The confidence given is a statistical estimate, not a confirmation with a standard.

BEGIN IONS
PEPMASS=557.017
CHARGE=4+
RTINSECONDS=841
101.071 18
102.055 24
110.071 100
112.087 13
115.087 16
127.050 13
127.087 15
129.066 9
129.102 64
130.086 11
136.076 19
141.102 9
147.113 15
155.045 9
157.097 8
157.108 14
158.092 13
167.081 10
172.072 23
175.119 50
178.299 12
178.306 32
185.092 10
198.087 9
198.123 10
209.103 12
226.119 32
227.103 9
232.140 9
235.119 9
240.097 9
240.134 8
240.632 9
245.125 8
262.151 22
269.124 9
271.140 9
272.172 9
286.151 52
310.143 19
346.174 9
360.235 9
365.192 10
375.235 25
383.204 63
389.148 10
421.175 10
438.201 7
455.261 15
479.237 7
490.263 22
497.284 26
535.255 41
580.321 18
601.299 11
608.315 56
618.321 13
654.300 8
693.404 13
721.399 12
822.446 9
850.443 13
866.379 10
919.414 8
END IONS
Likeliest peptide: GNVAHHDRPPPQGDEQDLSR
Assignment confidence: 0.90
Alternative assignments: none in contention
Elemental formula: C91H141N33O33
Calculated monoisotopic mass: 2224.0370 Da
Explained intensity: 33%
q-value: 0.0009
Protein match: RZ-type domain-containing protein (O3P69_017686, A0AAW0TWV2)
Location: 114-133
Observed mass: 2224.039 Da
Stretches of unproven order: G1-N2, A4-H5, H6-Q12, G13-E15
Fragment annotation: 101.071 immonium Q | 102.055 immonium E | 110.071 immonium H | 112.087 immonium R-NH3 | 155.045 b2-NH3 | 157.108 y1-H2O | 158.092 y1-NH3 | 172.072 b2 | 175.119 y1 | 245.125 y2-NH3 | 262.151 y2 | 271.140 b3 | 375.235 y3 | 479.237 b5 | 490.263 y4 | 601.299 y5-NH3 | 618.321 y5 | 919.414 y8

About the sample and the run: The sample derives from Scylla paramamosain. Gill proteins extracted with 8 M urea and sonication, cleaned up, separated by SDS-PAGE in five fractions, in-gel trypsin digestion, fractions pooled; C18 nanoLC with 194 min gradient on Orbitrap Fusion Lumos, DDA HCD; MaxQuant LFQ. enzyme=trypsin. How were the spectra acquired? On Orbitrap Fusion Lumos, using HCD.